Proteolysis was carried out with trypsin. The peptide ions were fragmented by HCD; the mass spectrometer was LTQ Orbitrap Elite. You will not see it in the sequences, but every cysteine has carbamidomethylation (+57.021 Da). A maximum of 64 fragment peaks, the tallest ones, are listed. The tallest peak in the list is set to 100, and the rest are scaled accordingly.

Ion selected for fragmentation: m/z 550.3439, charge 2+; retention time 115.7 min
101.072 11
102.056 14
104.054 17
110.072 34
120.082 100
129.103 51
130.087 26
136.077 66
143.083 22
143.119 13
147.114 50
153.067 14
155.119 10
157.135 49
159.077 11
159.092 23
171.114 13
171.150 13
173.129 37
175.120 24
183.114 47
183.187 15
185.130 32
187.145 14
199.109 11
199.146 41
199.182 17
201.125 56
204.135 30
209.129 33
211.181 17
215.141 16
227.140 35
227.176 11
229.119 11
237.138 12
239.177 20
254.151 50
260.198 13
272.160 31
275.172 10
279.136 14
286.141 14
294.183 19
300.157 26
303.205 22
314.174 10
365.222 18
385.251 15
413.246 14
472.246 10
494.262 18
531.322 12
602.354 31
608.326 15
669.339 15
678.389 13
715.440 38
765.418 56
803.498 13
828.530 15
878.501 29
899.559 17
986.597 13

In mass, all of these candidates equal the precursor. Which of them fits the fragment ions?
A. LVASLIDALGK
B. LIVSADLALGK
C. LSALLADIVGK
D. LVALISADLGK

Result: C, LSALLADIVGK. Matched b and y ions per candidate: 4 for A, 4 for B, 12 for C and 3 for D.

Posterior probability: 0.99
Ion assignments: {"147.114": "y1", "204.135": "y2", "303.205": "y3", "531.322": "y5", "602.354": "y6", "715.440": "y7", "828.530": "y8", "899.559": "y9", "986.597": "y10", "201.125": "b2", "272.160": "b3", "385.251": "b4", "129.103": "y1-H2O", "130.087": "y1-NH3", "183.114": "b2-H2O", "254.151": "b3-H2O", "173.129": "a2", "300.157": "internal-LAD"}